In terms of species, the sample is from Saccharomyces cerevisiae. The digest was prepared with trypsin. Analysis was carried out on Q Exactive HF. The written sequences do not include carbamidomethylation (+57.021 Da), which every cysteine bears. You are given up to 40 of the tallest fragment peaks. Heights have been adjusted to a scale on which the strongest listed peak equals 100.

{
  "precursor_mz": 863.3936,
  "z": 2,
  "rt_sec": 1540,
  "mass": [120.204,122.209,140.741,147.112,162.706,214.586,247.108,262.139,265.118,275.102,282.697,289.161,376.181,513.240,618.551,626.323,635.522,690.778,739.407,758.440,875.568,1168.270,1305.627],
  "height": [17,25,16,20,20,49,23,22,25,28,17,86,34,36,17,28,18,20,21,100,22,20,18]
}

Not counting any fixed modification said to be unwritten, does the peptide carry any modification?
No modifications to list.

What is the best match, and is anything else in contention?
EYQGDQEHIIHNDK 99%

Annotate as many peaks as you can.
147.112	y1 +K
262.139	y2 +D
376.181	y3 +N
513.240	y4 +H
626.323	y5 +I
739.407	y6 +I
275.102	b2-H2O
265.118	a2

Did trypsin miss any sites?
Zero missed sites.